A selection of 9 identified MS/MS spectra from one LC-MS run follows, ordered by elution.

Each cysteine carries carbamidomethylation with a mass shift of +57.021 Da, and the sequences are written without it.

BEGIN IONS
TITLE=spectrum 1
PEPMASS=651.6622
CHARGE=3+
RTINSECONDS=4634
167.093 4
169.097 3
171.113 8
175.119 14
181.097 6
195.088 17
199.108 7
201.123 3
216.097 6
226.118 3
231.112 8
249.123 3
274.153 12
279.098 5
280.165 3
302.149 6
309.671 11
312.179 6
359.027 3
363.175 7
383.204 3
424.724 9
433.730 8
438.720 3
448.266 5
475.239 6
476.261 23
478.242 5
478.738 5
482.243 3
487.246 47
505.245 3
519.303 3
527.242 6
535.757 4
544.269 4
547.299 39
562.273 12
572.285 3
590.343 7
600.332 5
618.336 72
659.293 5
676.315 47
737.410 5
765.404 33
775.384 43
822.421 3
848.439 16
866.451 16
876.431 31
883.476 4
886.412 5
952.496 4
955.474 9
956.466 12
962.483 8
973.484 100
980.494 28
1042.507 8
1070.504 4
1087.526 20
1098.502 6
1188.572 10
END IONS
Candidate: HGPAIAAFTNPTVNSYHR
Confidence: very high
Matched peaks:
- y1, 175.119
- y2, 312.179
- y3, 475.239
- y4, 562.273
- y5, 676.315
- y6, 775.384
- y7, 876.431
- y7²⁺, 438.720
- y8, 973.484
- y8²⁺, 487.246
- y9, 1087.526
- y9²⁺, 544.269
- y10, 1188.572
- b2, 195.088
- b4, 363.175
- b5, 476.261
- b6, 547.299
- b6²⁺, 274.153
- b7, 618.336
- b7²⁺, 309.671
- b8, 765.404
- b8²⁺, 383.204
- b9, 866.451
- b9²⁺, 433.730
- b10, 980.494
- y5-NH3, 659.293
- y8-H2O, 955.474
- y8-NH3, 956.466
- y8-H2O²⁺, 478.242
- y8-NH3²⁺, 478.738
- y9-NH3, 1070.504
- y9-NH3²⁺, 535.757
- y15-H2O²⁺, 822.421
- b9-H2O, 848.439
- b9-H2O²⁺, 424.724
- b10-H2O, 962.483
- b10-NH3²⁺, 482.243
- a2, 167.093
- a5, 448.266
- a6, 519.303
- a7, 590.343
- a8, 737.410
- a10, 952.496
- int(PA), 169.097
- int(PT-CO), 171.113
- int(PT-H2O), 181.097
- int(PT), 199.108
- int(TV), 201.123
- int(TN), 216.097
- int(GPA), 226.118
- int(FT-H2O), 231.112
- int(FT), 249.123

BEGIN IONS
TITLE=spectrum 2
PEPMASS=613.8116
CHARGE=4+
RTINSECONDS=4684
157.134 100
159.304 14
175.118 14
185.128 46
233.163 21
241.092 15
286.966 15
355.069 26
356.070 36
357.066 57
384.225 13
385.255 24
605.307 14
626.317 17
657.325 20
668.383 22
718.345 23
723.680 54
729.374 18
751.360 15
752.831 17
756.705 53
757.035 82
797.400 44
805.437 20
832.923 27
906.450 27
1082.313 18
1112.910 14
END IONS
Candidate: AIVGDNAFAHESGIHQHGVLSHR
Confidence: high
Matched peaks:
- y1, 175.118
- y6, 668.383
- y7, 805.437
- y14²⁺, 797.400
- y15²⁺, 832.923
- y16²⁺, 906.450
- y20³⁺, 723.680
- y21³⁺, 756.705
- b2, 185.128
- b15-H2O²⁺, 751.360
- a2, 157.134
- y21³⁺ isotope, 757.035

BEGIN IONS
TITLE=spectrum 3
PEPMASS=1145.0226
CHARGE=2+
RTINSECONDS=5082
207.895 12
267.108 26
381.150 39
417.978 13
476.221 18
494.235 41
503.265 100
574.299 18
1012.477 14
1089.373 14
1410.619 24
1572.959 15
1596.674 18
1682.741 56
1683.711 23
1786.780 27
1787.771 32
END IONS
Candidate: EHNIISNASCTTNCLAPCVK
Confidence: high
Matched peaks:
- y4, 503.265
- y5, 574.299
- y12, 1410.619
- y15, 1682.741
- b2, 267.108
- b3, 381.150
- b4, 494.235
- b16, 1786.780
- b4-H2O, 476.221
- b16 isotope, 1787.771

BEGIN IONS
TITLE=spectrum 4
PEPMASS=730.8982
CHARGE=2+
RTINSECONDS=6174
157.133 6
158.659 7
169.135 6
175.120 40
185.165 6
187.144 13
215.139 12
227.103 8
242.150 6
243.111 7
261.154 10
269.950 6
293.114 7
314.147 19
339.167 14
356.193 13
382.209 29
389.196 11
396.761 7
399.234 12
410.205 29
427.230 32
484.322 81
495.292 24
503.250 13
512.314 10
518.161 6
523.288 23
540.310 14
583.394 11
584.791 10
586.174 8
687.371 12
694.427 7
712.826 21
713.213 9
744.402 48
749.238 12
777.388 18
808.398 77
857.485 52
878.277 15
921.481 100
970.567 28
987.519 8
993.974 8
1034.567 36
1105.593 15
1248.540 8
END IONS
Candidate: LGANAILGTSM[+15.9949]AVAR
Confidence: high
Matched peaks:
- y1, 175.120
- y8, 808.398
- y9, 921.481
- y10, 1034.567
- y11, 1105.593
- b3, 242.150
- b4, 356.193
- b5, 427.230
- b6, 540.310
- y4-NH3, 399.234
- y8-CH4SO, 744.402
- y9-CH4SO, 857.485
- y10-CH4SO, 970.567
- b4-NH3, 339.167
- b5-NH3, 410.205
- b6-NH3, 523.288
- int(GANA), 314.147

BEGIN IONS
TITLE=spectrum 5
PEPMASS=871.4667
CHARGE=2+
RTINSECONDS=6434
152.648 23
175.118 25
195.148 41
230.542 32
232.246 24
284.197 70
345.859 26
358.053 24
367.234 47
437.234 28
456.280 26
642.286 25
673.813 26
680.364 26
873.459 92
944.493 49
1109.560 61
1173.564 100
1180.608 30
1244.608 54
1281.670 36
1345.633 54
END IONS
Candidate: IGILTAGGDAPGM[+15.9949]NAVIR
Confidence: high
Matched peaks:
- y1, 175.118
- y8, 873.459
- y9, 944.493
- y12, 1173.564
- y13, 1244.608
- y14, 1345.633
- b3, 284.197
- y12-CH4SO, 1109.560
- y13-CH4SO, 1180.608

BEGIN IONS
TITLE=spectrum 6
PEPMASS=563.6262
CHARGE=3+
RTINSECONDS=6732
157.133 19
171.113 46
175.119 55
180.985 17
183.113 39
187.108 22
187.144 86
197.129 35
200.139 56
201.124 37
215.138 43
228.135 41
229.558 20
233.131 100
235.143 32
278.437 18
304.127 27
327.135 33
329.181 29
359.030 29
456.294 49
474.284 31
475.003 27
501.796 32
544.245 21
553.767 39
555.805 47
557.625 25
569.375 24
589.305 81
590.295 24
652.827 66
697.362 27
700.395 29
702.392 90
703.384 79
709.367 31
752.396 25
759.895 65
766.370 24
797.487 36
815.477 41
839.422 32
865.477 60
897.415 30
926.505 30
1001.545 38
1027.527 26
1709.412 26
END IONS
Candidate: M[+15.9949]LQEAVDALIDNGKR
Confidence: high
Matched peaks:
- y1, 175.119
- y4, 474.284
- y5, 589.305
- y6, 702.392
- y7, 815.477
- y9, 1001.545
- b2-CH4SO, 197.129
- a2, 233.131
- p-H2O³⁺, 557.625

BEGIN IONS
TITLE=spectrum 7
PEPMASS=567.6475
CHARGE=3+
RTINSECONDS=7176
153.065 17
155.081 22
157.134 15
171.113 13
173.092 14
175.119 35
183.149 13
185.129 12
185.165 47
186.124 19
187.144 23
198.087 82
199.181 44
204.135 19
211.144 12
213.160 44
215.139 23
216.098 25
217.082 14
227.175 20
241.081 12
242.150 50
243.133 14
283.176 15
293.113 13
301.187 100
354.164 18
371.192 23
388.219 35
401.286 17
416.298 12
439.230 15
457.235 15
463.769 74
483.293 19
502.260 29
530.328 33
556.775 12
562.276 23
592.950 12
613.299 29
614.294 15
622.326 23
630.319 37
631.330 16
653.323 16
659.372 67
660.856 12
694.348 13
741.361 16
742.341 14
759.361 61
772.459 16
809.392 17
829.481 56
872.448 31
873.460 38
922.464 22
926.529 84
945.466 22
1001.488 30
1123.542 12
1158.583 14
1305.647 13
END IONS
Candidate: GKSPIYEPGLEELLR
Confidence: very high
Matched peaks:
- y1, 175.119
- y3, 401.286
- y4, 530.328
- y5, 659.372
- y6, 772.459
- y7, 829.481
- y8, 926.529
- y8²⁺, 463.769
- b2, 186.124
- b5, 483.293
- b5²⁺, 242.150
- b8, 872.448
Apparently also in the isolation window: GSALGALQELEQNSPGK (3+, m/z 566.96): y2 204.135, b3 216.098, y3 301.187, y4 388.219, y5 502.260, y6 630.319, y7 759.361, y9 1001.488

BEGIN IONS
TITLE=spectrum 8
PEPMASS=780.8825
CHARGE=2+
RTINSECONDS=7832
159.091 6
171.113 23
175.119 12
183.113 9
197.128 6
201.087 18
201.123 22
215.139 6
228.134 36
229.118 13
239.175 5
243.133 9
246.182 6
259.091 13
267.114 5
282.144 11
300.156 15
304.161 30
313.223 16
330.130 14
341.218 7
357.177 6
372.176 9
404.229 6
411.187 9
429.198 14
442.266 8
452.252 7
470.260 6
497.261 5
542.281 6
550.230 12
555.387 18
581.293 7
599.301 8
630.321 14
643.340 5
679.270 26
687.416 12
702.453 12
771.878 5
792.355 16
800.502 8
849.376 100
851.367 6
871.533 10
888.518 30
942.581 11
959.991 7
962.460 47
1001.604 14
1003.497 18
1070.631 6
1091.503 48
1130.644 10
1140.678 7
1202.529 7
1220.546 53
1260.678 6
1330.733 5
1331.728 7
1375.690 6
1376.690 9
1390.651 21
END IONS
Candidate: GIGLEELGIEMDER
Confidence: very high
Matched peaks:
- y1, 175.119
- y2, 304.161
- y4, 550.230
- y5, 679.270
- y6, 792.355
- y7, 849.376
- y8, 962.460
- y9, 1091.503
- y10, 1220.546
- y12, 1390.651
- b2, 171.113
- b3, 228.134
- b4, 341.218
- b5, 470.260
- b6, 599.301
- y10-H2O, 1202.529
- b5-H2O, 452.252
- b6-H2O, 581.293
- a4, 313.223
- a5, 442.266
- p-H2O²⁺, 771.878
- int(LE), 243.133
- int(EE), 259.091
- int(GLE-H2O), 282.144
- int(GLE), 300.156
- int(LEE), 372.176
- int(GLEE), 429.198
Apparently also in the isolation window: ITEFQAAIGTLQLR (2+, m/z 780.94): b2 215.139, y6 687.416, y7 800.502, y8 871.533, y10 1070.631

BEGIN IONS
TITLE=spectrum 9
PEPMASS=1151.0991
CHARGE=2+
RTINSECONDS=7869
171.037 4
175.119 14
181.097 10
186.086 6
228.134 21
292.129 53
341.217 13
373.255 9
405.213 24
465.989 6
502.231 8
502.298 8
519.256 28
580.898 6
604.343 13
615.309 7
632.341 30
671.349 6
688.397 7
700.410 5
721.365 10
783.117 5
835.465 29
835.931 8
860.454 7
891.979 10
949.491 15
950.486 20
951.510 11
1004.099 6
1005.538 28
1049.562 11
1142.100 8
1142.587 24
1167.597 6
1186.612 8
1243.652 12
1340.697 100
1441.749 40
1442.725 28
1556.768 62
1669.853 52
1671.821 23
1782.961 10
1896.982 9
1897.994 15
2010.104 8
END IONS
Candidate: YQINIIDTPGHVDFSVEVVR
Confidence: very high
Matched peaks:
- y1, 175.119
- y3, 373.255
- y4, 502.298
- y6, 688.397
- y7, 835.465
- y8, 950.486
- y9, 1049.562
- y10, 1186.612
- y11, 1243.652
- y12, 1340.697
- y13, 1441.749
- y13²⁺, 721.365
- y14, 1556.768
- y15, 1669.853
- y16, 1782.961
- y16²⁺, 891.979
- y17, 1896.982
- y18²⁺, 1005.538
- b2, 292.129
- b3, 405.213
- b4, 519.256
- b5, 632.341
- b7, 860.454
- b4-NH3, 502.231
- b5-NH3, 615.309
- a5, 604.343
- p-H2O²⁺, 1142.100
- p-NH3²⁺, 1142.587
- int(IN), 228.134
- int(INI), 341.217
- y17 isotope, 1897.994

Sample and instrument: Species of origin: Aquifex aeolicus. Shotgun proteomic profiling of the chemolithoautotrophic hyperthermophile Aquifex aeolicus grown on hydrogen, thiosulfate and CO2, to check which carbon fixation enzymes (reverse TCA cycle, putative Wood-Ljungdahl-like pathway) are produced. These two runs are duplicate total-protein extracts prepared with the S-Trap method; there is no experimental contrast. Conditions of this sample: strain: VF5; material: cells; medium: SME mineral medium with H2/CO2 and thiosulfate; time: late exponential phase; extract: soluble fraction. The peptides result from digestion with trypsin. The measurements used Q Exactive as the mass spectrometer and HCD for fragmentation.